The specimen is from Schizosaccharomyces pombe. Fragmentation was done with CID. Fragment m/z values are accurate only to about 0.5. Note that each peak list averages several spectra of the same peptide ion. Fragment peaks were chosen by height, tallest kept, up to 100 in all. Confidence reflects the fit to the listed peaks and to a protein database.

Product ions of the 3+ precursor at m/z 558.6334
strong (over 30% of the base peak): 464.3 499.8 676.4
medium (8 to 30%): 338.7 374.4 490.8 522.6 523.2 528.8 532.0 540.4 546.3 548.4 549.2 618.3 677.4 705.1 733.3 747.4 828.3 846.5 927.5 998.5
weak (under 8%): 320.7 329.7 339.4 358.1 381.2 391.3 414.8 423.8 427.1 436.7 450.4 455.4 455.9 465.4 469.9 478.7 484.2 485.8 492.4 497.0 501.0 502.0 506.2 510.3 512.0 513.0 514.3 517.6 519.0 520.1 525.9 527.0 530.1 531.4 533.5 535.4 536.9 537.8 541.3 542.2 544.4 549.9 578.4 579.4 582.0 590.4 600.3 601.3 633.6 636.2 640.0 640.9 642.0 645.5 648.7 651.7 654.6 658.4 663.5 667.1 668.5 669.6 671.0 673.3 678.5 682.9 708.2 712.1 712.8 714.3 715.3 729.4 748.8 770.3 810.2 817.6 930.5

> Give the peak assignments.
y6++ = 338.7 | y7++ = 374.4 | b9++ = 464.3 | b10-H2O++ = 490.8 | b10++ = 499.8 | y10++ = 528.8 | b11++ = 548.4 | b6 = 618.3 | y6 = 676.4 | y6 iso1 = 677.4 | y7 = 747.4 | b8 = 828.3 | y8 = 846.5 | b9 = 927.5 | b10 = 998.5

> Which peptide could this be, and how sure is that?
QGVSFVPLVAPSTTDR 0.99

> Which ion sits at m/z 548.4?
What appears at m/z 548.4 is b11++, namely the first 11 residues (QGVSFVPLVAP), charge 2+.

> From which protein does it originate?
Tryptophan synthase (trp2, O13831), residues 147 to 162.

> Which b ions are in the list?
b6, b8, b9, b10 and b11.